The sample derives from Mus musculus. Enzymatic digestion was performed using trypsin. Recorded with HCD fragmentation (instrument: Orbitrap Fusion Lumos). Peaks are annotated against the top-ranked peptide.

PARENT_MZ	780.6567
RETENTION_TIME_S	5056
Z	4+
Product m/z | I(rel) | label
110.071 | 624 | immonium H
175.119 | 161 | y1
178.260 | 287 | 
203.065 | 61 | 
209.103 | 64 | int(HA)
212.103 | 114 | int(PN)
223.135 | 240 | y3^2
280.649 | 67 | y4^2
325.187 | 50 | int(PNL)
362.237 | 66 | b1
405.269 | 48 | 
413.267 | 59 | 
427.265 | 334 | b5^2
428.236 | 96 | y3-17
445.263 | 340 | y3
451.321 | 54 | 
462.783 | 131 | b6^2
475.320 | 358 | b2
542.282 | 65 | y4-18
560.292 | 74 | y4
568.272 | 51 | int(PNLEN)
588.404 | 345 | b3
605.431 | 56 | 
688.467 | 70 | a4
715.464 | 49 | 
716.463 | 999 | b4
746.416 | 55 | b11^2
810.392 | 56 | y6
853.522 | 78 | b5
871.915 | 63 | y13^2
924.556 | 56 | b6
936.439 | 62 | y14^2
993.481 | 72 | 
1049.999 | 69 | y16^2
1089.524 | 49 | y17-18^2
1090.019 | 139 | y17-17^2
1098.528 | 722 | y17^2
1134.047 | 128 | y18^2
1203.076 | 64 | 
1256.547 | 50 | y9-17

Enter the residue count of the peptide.
23 amino acid residues.

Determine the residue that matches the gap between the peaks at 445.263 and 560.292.
A difference of 115.029 is observed; it matches asparagine (N) with deamidation, residue mass 115.027.

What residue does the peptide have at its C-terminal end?
Arginine, i.e. R.

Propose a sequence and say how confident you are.
1. (+304.21)-GIIQHAPNLENIELYWNSYN(+0.98)NRR (high, 99%)